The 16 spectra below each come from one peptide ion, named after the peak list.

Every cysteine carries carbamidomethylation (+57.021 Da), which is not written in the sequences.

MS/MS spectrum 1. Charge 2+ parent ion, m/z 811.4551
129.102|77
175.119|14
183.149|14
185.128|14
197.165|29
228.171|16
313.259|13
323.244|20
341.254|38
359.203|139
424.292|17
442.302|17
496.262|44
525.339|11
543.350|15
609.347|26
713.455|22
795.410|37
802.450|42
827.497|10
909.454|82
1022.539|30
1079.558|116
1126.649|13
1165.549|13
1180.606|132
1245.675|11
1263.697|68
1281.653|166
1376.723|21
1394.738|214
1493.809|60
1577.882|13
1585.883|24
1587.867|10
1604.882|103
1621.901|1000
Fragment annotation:
- precursor, 1621.901
- y13, 1394.738
- y12, 1281.653
- y3, 359.203
- y11, 1180.606
- y10, 1079.558
- y8, 909.454
- b12, 1263.697
- y14, 1493.809
- y4, 496.262
- precursor-H2O 2+, 802.450
- b3, 341.254
- y7, 795.410
- y9, 1022.539
- y5, 609.347
- b7, 713.455
- y13-H2O, 1376.723
- b3-H2O, 323.244
- b4, 442.302
- b4-H2O, 424.292
- b2, 228.171
- b5, 543.350
- y1, 175.119
- a3, 313.259
- b11, 1126.649
- b5-H2O, 525.339
- b8, 827.497
Best hit: KVLTTGINGELHPSR - confident, 99%
Theoretical neutral mass: 1620.8948 Da | Mass error: +0.6 ppm | Stretches of unproven order: G9-E10, P13-S14

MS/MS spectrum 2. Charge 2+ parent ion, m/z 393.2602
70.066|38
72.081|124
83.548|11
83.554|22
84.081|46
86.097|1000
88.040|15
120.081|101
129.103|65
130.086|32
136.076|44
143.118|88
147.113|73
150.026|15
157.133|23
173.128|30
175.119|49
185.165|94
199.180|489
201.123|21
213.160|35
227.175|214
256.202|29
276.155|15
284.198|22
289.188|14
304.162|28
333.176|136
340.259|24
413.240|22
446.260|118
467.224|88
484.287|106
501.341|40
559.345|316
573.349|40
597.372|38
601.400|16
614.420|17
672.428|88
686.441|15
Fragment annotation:
- immonium L/I, 86.097
- a2, 199.180
- y5, 559.345
- b2, 227.175
- y3, 333.176
- y4, 446.260
- y6, 672.428
- y1, 147.113
- y1-H2O, 129.103
- immonium K-NH3, 84.081
- y1-NH3, 130.086
- b3, 340.259
- int LLGE, 413.240
- int LLG, 284.198
- y2, 276.155
Best hit: LLLLGEK - confident, 99%
Theoretical neutral mass: 784.5058 Da | Mass error: +0.0 ppm | Stretches of unproven order: none

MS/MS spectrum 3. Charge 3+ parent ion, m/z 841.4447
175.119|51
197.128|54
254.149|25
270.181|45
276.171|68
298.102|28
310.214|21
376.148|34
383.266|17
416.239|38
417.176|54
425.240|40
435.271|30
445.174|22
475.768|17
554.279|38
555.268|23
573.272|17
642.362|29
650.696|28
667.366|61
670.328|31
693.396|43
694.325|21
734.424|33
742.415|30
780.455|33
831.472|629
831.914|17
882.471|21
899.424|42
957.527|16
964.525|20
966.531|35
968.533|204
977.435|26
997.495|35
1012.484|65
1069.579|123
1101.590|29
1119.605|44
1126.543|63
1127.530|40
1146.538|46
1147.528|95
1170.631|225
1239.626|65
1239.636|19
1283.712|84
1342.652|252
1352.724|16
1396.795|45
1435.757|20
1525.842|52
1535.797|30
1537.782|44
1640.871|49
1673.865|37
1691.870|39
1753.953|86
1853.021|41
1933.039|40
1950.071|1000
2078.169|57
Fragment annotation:
- y17, 1950.071
- y7, 831.472
- y10, 1170.631
- y8, 968.533
- y9, 1069.579
- y15, 1753.953
- y11, 1283.712
- int FK, 276.171
- b11, 1239.626
- b10, 1126.543
- int PVLDEL, 667.366
- y18, 2078.169
- a4, 417.176
- int PV, 197.128
- y13, 1525.842
- y1, 175.119
- y14, 1640.871
- y12, 1396.795
- b14-NH3, 1537.782
- y16, 1853.021
- int PVLD, 425.240
- y17-NH3, 1933.039
- b15, 1691.870
- y7 2+, 416.239
- int PVLDE, 554.279
- b15-H2O, 1673.865
- y17-H2O 2+, 966.531
- b9, 997.495
- y6, 734.424
- b6, 670.328
- y3, 435.271
- y19 3+, 742.415
- y11 2+, 642.362
- b3, 298.102
- b10-NH3 2+, 555.268
- b4, 445.174
- int PVL, 310.214
- b8, 882.471
- b13-H2O, 1435.757
- y8-H2O 2+, 475.768
- b5, 573.272
- b12, 1352.724
Best hit: (pyro)-QADFKPVLDELLTTHPGLEFLR - confident, 99%
Theoretical neutral mass: 2521.3217 Da | Mass error: -3.7 ppm | Stretches of unproven order: Q1-D3, G17-E19, F20-L21

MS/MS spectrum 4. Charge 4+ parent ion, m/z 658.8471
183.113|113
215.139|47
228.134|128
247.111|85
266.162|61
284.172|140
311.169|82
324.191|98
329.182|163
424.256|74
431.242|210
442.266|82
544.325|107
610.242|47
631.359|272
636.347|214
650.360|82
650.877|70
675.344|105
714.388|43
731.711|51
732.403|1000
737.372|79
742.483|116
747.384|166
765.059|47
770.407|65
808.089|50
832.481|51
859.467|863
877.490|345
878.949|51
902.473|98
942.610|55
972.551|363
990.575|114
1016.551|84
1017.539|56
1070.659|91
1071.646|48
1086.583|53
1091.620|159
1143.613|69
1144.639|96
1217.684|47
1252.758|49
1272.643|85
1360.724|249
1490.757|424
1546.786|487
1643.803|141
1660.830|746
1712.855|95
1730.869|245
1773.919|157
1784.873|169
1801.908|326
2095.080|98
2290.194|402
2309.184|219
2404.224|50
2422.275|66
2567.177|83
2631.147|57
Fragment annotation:
- y6, 732.403
- b8, 859.467
- y15, 1660.830
- y14, 1546.786
- b9, 972.551
- b17, 1801.908
- y5, 631.359
- y12, 1360.724
- b16, 1730.869
- y21, 2309.184
- y3, 431.242
- b17-NH3, 1784.873
- y16, 1773.919
- y15-NH3, 1643.803
- y2, 284.172
- int IN, 228.134
- a2, 183.113
- y4, 544.325
- b6, 675.344
- y19, 2095.080
- b3, 324.191
- y10, 1144.639
- b16-H2O, 1712.855
- b12, 1272.643
- y9, 1016.551
- y20 3+, 737.372
- b11, 1143.613
- y22, 2422.275
- y21 3+, 770.407
- y2-H2O, 266.162
- b10, 1086.583
- y16-NH3 2+, 878.949
- y22-H2O, 2404.224
- y22 3+, 808.089
- y6-H2O, 714.388
Best hit: (pyro)-QVIVDHALINGESEKNAVTSIFHK - confident, 99%
Theoretical neutral mass: 2631.3657 Da | Mass error: -2.4 ppm | Stretches of unproven order: Q1-V2, A7-L8, S13-E14, H23-K24

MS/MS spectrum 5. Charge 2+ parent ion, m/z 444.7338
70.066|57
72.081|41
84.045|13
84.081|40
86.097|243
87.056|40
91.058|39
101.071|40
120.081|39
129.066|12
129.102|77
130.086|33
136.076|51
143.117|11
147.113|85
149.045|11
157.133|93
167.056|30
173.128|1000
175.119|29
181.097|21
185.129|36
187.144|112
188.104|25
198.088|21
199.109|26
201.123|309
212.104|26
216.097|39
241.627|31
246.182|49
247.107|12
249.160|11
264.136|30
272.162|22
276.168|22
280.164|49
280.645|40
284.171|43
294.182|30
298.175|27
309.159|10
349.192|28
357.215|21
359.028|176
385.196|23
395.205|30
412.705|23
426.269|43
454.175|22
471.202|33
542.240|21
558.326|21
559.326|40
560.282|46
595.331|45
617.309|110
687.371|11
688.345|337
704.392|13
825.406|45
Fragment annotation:
- a2, 173.128
- y7, 688.345
- b2, 201.123
- immonium L/I, 86.097
- y6, 617.309
- int LA-CO, 157.133
- y1, 147.113
- y1-H2O, 129.102
- immonium P, 70.066
- y5, 560.282
- int AG-CO, 101.071
- immonium N, 87.056
- immonium K-NH3, 84.081
- y5 2+, 280.645
- int LA, 185.129
- y1-NH3, 130.086
- y3, 349.192
- int PN, 212.104
- b3, 272.162
- int AG, 129.066
- y6 2+, 309.159
Best hit: SLAGPNMAK - confident, 99%
Theoretical neutral mass: 887.4535 Da | Mass error: -0.5 ppm | Stretches of unproven order: S1-L2, P5-N6, M7-A8

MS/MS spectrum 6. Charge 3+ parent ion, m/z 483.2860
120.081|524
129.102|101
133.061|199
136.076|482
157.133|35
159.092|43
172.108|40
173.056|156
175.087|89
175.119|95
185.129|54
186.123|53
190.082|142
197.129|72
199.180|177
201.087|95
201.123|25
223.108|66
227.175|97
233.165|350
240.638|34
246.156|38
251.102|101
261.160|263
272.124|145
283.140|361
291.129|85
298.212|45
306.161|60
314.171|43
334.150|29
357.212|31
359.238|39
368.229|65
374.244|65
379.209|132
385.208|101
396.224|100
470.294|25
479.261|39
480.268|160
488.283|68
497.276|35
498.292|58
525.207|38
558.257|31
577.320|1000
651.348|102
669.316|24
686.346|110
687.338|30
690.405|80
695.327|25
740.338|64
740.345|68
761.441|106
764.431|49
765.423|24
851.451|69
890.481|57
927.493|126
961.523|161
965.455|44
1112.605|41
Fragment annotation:
- y5, 577.320
- immonium F, 120.081
- a2, 233.165
- b2, 261.160
- int LL-CO, 199.180
- y9, 961.523
- y4, 480.268
- int AEA, 272.124
- y7, 761.441
- int IAEA, 385.208
- int LL, 227.175
- y1, 175.119
- int AE, 201.087
- y6, 690.405
- b3, 374.244
- y8, 890.481
- int IA, 185.129
- int LIA, 298.212
- int IAE, 314.171
- y2, 246.156
- int IA-CO, 157.133
- y4 2+, 240.638
Best hit: FLLIAEALPPHAR - confident, 99%
Theoretical neutral mass: 1446.8347 Da | Mass error: +1.0 ppm | Stretches of unproven order: F1-L2, P10-H11

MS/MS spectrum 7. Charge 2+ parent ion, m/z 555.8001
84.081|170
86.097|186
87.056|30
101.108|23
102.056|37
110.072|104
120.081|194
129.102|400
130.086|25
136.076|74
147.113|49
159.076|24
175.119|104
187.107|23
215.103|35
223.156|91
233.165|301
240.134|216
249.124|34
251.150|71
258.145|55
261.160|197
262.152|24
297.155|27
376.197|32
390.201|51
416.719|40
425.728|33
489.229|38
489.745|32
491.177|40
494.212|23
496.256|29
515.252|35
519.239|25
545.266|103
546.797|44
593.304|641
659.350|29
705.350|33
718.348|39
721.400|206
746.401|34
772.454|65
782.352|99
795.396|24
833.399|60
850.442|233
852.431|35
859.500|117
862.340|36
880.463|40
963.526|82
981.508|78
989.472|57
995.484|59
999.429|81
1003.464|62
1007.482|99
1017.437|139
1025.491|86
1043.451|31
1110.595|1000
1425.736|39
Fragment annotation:
- precursor, 1110.595
- y5, 593.304
- a2, 233.165
- y7, 850.442
- y6, 721.400
- b2, 261.160
- immonium F, 120.081
- immonium L/I, 86.097
- immonium K-NH3, 84.081
- y1, 175.119
- y8, 963.526
- immonium Y, 136.076
- b3, 390.201
- precursor-H2O 2+, 546.797
- y7-H2O 2+, 416.719
- immonium E, 102.056
- y7 2+, 425.728
- y4, 496.256
- y5 2+, 297.155
- immonium K, 101.108
Best hit: FLEKPYTGR - confident, 99%
Theoretical neutral mass: 1109.5869 Da | Mass error: -1.2 ppm | Stretches of unproven order: Y6-G8

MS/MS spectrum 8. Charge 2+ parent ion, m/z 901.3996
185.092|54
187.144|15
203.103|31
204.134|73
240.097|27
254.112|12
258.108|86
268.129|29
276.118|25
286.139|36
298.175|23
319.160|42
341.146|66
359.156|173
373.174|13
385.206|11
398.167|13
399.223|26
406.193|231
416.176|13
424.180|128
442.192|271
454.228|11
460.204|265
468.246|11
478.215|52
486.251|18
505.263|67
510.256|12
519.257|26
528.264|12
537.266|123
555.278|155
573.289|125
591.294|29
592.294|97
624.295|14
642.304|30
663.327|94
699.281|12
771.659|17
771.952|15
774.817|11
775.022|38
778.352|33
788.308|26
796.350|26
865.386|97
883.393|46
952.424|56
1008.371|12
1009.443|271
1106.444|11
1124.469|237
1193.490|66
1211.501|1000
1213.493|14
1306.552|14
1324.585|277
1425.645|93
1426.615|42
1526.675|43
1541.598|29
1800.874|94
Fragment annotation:
- y13, 1211.501
- y14, 1324.585
- y11, 1009.443
- b5-H2O, 460.204
- y12, 1124.469
- y4, 406.193
- b4-H2O, 359.156
- b6-H2O, 573.289
- y9, 865.386
- y6, 592.294
- y7, 663.327
- y15, 1425.645
- b3-H2O, 258.108
- y2, 204.134
- y5, 505.263
- y13-H2O, 1193.490
- y10, 952.424
- int TT-H2O, 185.092
- b5, 478.215
- y16, 1526.675
- y3, 319.160
- y8, 778.352
- int TT, 203.103
- b6, 591.294
- b3, 276.118
- int ISDG, 373.174
- y12-H2O, 1106.444
Best hit: SSTTTISDGSSDASVSDGK - confident, 99%
Theoretical neutral mass: 1800.7861 Da | Mass error: -0.8 ppm | Stretches of unproven order: S1-T3, G18-K19

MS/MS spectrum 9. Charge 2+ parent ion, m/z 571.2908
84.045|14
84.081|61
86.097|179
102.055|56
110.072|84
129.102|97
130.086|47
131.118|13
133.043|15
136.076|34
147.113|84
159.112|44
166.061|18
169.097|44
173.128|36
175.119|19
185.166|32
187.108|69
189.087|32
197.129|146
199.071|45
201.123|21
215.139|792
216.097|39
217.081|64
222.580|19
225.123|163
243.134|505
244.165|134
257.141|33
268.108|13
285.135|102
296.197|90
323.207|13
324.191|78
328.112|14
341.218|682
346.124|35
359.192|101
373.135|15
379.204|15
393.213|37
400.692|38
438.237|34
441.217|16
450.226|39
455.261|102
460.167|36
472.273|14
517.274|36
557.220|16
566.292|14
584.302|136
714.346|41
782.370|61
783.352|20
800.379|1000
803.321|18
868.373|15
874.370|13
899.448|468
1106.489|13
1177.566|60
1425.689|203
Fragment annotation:
- y7, 800.379
- a2, 215.139
- y3, 341.218
- b2, 243.134
- y8, 899.448
- immonium L/I, 86.097
- b2-H2O, 225.123
- y5, 584.302
- y2, 244.165
- y4, 455.261
- y1-H2O, 129.102
- y1, 147.113
- b3-H2O, 324.191
- int VS, 187.108
- int SE, 217.081
- y7-H2O, 782.370
- immonium K-NH3, 84.081
- a1, 102.055
- y1-NH3, 130.086
- int SE-H2O, 199.071
- int VS-CO, 159.112
- int VS-H2O, 169.097
- y8 2+, 450.226
- y7 2+, 400.692
- int SEEN, 460.167
- int SEE, 346.124
- y4-NH3, 438.237
- int SE-CO, 189.087
- b7-H2O, 783.352
- y8-H2O 2+, 441.217
- int EEN, 373.135
- int SEE-H2O, 328.112
- y5-H2O, 566.292
- immonium E-H2O, 84.045
- y3-H2O, 323.207
Best hit: ELVSEENPPK - confident, 99%
Theoretical neutral mass: 1140.5663 Da | Mass error: +0.7 ppm | Stretches of unproven order: E1-L2, S4-E5

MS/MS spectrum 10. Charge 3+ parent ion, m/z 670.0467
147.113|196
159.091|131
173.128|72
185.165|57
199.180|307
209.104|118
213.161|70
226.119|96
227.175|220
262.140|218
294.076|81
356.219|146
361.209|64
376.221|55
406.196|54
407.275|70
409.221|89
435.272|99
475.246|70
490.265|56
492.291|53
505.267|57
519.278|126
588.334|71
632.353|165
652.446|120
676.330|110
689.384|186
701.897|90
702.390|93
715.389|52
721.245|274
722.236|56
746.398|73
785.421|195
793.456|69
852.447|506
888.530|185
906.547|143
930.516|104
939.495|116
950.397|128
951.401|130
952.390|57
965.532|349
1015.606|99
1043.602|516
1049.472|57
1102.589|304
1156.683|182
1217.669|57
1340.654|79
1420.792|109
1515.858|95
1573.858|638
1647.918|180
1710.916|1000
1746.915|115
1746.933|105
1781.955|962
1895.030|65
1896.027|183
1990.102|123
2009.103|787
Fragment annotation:
- y15, 1710.916
- y16, 1781.955
- y14, 1573.858
- b10, 1043.602
- y7, 852.447
- y8, 965.532
- a2, 199.180
- y9, 1102.589
- b2, 227.175
- y2, 262.140
- y1, 147.113
- y6, 689.384
- b9-H2O, 888.530
- b11, 1156.683
- b15, 1647.918
- y17 3+, 632.353
- b9, 906.547
- int AH, 209.104
- b13, 1420.792
- a10, 1015.606
- b4, 435.272
- b14-H2O, 1515.858
- b13-H2O 2+, 701.897
- int HGIT, 409.221
- y5, 588.334
- a4, 407.275
- y4, 475.246
- b8, 793.456
- y17, 1895.030
- y3, 361.209
- b5, 492.291
Best hit: ILAHGITSLHLYTLNVDK - confident, 99%
Theoretical neutral mass: 2007.1153 Da | Mass error: +1.5 ppm | Stretches of unproven order: I6-S8

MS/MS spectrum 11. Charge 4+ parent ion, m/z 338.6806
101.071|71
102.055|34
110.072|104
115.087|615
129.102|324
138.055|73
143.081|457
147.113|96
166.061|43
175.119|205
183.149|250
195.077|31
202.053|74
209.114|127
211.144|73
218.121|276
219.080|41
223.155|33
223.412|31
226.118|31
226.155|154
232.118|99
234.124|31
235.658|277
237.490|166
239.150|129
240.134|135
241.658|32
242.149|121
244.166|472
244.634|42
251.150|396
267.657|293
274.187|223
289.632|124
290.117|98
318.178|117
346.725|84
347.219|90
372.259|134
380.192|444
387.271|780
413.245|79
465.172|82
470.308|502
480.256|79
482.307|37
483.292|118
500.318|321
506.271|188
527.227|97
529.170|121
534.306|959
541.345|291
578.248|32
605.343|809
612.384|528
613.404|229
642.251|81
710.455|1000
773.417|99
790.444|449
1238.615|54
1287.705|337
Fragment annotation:
- y6, 710.455
- y2, 244.166
- b3, 380.192
- b2, 251.150
- y1-H2O, 129.102
- y4, 500.318
- y5, 613.404
- y6 3+, 237.490
- y2-H2O, 226.155
- y3, 372.259
- y4-NH3 2+, 242.149
- int HEM(ox)D, 529.170
- y4-NH3, 483.292
- immonium H, 110.072
- b4, 527.227
- y1, 147.113
- y6-NH3 2+, 347.219
- b5, 642.251
- y7 2+, 413.245
- immonium Q, 101.071
- y10, 1238.615
- y4-H2O, 482.307
- immonium E, 102.055
- a2, 223.155
Best hit: LHEM(ox)DPLQKPK - confident, 99%
Theoretical neutral mass: 1350.6966 Da | Mass error: -2.4 ppm | Stretches of unproven order: none

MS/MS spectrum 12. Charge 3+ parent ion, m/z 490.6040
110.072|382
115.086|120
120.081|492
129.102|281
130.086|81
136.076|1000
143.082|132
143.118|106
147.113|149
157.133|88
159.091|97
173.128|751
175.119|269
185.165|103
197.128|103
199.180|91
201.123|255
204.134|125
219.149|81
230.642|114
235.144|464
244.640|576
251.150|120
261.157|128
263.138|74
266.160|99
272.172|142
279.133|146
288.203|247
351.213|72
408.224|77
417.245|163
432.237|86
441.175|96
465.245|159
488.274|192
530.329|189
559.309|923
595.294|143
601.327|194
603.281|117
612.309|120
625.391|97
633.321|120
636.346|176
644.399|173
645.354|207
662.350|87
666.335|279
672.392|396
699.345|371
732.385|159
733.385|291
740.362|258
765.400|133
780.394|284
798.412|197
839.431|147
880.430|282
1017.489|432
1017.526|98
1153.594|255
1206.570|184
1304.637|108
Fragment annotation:
- b5, 559.309
- b4 2+, 244.640
- immonium F, 120.081
- b6, 672.392
- immonium H, 110.072
- y7, 699.345
- y1-H2O, 129.102
- y8, 798.412
- b4, 488.274
- a6, 644.399
- y5, 465.245
- y1, 147.113
- y3, 261.157
- y2, 204.134
- y6, 612.309
- b13 2+, 662.350
- y1-NH3, 130.086
- y4, 408.224
- b3, 351.213
Best hit: RPPHALVSFGFGGK - confident, 99%
Theoretical neutral mass: 1468.7939 Da | Mass error: -2.5 ppm | Stretches of unproven order: R1-P3

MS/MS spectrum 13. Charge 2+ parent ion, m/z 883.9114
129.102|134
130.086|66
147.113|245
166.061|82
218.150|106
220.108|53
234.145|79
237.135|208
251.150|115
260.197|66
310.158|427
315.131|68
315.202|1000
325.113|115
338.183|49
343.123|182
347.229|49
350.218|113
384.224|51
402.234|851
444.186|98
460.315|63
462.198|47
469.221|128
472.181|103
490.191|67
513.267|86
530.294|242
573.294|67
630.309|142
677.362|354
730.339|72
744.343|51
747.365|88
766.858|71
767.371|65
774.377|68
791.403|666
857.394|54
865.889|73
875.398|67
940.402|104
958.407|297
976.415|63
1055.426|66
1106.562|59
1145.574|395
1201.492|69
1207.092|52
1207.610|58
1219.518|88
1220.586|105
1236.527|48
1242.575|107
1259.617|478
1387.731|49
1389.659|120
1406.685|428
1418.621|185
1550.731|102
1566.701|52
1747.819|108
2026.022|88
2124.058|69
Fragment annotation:
- y14, 1406.685
- y11-H2O, 1145.574
- y1, 147.113
- y1-H2O, 129.102
- y14-NH3, 1389.659
- y2, 234.145
- precursor-NH3 2+, 875.398
- y11-H2O 2+, 573.294
- y1-NH3, 130.086
- y4, 460.315
- y10, 1106.562
- y15, 1566.701
- y3, 347.229
Best hit: LSCGEGGCGACVVLLSK - probable, 90%
Theoretical neutral mass: 1765.8161 Da | Mass error: -4.4 ppm | Stretches of unproven order: L1-S2, G4-G7, C8-V13

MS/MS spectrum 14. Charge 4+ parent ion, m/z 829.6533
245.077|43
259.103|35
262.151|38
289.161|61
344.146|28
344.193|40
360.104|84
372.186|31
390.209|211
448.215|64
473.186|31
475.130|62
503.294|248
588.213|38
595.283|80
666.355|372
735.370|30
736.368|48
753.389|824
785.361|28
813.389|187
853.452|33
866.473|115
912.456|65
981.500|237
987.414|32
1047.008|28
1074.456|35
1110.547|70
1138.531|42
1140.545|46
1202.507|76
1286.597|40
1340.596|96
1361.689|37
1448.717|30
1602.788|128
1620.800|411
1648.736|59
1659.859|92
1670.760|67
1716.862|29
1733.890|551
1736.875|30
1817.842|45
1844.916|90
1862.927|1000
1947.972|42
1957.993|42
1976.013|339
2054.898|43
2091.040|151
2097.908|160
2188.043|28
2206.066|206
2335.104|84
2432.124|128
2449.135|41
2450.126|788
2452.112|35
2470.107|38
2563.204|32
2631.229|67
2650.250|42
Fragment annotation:
- b16, 1862.927
- y6, 753.389
- b21, 2450.126
- b15, 1733.890
- b14, 1620.800
- y5, 666.355
- b17, 1976.013
- y4, 503.294
- y8, 981.500
- y3, 390.209
- b19, 2206.066
- b18, 2091.040
- b14-H2O, 1602.788
- b21-H2O, 2432.124
- y7, 866.473
- y11, 1340.596
- b16-H2O, 1844.916
- b20, 2335.104
- int DDE, 360.104
- y9, 1110.547
- int DDED, 475.130
- y2, 289.161
- y6-NH3, 736.368
- int DE, 245.077
- b23, 2650.250
- b17-H2O, 1957.993
- b11, 1361.689
- b22, 2563.204
- int EIDD, 473.186
- b12, 1448.717
- b15-NH3, 1716.862
- int IDD, 344.146
- b19-H2O, 2188.043
Best hit: KKDFETAIQHYSTAIEIDDEDISYLTNR - confident, 99%
Theoretical neutral mass: 3314.5943 Da | Mass error: -3.1 ppm | Stretches of unproven order: K1-Y11, T13-A14, N27-R28

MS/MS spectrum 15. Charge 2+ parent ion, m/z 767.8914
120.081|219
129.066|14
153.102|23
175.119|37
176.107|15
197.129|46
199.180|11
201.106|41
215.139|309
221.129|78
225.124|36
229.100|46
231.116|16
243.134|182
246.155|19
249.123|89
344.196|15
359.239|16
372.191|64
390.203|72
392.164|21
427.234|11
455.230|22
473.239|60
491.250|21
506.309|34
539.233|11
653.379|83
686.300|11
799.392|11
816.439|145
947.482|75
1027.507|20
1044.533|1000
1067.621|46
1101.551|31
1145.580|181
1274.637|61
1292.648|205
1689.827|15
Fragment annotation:
- y8, 1044.533
- a2, 215.139
- immonium F, 120.081
- y10, 1292.648
- b2, 243.134
- y9, 1145.580
- y6, 816.439
- int FT, 249.123
- y5, 653.379
- int FT-CO, 221.129
- y7, 947.482
- b3, 390.203
- b3-H2O, 372.191
- y10-H2O, 1274.637
- b4-H2O, 473.239
- int PM, 229.100
- int PM-CO, 201.106
- y1, 175.119
- b2-H2O, 225.124
- y4, 506.309
- int PMY, 392.164
- b4, 491.250
- y8-NH3, 1027.507
- y2, 246.155
- y3, 359.239
- int PMYF, 539.233
- int PMYFF, 686.300
Best hit: EIFTPMYFFLAR - confident, 99%
Theoretical neutral mass: 1533.7690 Da | Mass error: -0.5 ppm | Stretches of unproven order: E1-I2

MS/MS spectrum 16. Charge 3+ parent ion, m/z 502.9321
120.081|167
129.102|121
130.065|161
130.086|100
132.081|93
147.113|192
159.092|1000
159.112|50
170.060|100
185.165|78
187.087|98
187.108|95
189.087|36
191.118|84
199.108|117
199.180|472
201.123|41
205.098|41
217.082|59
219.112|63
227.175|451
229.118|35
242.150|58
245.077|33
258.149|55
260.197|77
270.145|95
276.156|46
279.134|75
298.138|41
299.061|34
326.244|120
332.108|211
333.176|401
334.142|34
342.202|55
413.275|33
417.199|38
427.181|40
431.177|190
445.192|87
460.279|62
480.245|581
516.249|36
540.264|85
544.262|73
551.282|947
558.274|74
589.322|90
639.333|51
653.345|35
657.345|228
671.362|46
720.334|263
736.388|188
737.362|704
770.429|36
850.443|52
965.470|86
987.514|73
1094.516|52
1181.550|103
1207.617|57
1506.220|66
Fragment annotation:
- immonium W, 159.092
- y5, 551.282
- y6, 737.362
- y4, 480.245
- a2, 199.180
- b2, 227.175
- y3, 333.176
- y6-NH3, 720.334
- b6, 657.345
- int SED, 332.108
- y1, 147.113
- int VSED, 431.177
- immonium F, 120.081
- y1-H2O, 129.102
- b3, 326.244
- y10, 1181.550
- y1-NH3, 130.086
- int VS, 187.108
- int SEDL, 445.192
- y8, 965.470
- int AF-CO, 191.118
- int AF, 219.112
- int SE, 217.082
- y7, 850.443
- y9, 1094.516
- b6-H2O, 639.333
- int VS-CO, 159.112
- y2, 276.156
- int DL-CO, 201.123
- int FG, 205.098
- int SE-CO, 189.087
- b7, 770.429
- int DL, 229.118
- int FGE, 334.142
- int ED, 245.077
- b4, 413.275
Best hit: LLVSEDLWAFGEK - confident, 99%
Theoretical neutral mass: 1505.7766 Da | Mass error: -1.4 ppm | Stretches of unproven order: none

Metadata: Sample: Arabidopsis thaliana. The proteins underwent trypsin digestion. Measurements were performed with Q Exactive HF as the instrument. The peak lists were processed by MaxQuant, which moves fragments of known charge to their 1+ m/z.